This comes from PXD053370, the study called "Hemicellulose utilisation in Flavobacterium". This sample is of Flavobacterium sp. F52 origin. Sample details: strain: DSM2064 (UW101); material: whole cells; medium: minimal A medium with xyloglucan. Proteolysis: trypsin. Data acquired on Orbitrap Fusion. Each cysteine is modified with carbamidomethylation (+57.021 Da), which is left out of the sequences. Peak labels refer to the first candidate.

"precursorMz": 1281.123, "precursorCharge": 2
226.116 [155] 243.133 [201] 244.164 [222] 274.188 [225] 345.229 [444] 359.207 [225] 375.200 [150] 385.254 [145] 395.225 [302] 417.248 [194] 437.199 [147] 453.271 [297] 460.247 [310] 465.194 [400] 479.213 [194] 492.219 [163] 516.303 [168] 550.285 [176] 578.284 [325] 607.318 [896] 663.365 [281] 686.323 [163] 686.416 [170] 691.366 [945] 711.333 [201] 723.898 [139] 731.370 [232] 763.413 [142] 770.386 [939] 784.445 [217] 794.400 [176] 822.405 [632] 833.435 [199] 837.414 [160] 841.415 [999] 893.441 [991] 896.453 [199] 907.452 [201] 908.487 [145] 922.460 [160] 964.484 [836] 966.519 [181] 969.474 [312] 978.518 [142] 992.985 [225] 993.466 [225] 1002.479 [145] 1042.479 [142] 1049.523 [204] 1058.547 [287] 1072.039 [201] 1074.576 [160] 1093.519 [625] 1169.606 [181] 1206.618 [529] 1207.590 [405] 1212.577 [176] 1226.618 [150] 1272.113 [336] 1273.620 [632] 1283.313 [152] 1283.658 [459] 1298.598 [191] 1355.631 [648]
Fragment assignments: 274.188 = y(2) +VR; 345.229 = y(3) +A; 460.247 = y(4) +D; 607.318 = y(5) +F; 770.386 = y(6) +Y; 841.415 = y(7) +A; 969.474 = y(8) +Q; 1298.598 = y(12); 1355.631 = y(13) +G; 465.194 = b(4); 578.284 = b(5) +L; 691.366 = b(6) +L; 822.405 = b(7) +M; 893.441 = b(8) +A; 964.484 = b(9) +A; 1093.519 = b(10) +E; 1206.618 = b(11) +L; 437.199 = a(4); 550.285 = a(5); 1272.113 = prec-H2O^2; 243.133 = internal EL
Shortlist: {"YSDVLLMAAELGSGNAQAYFDAVR": "almost certain"}
Explained intensity: 55%
Cleavages seen: 16 of 23
Order not fixed by the main ion series: Y1-V4, S13-A16, V23-R24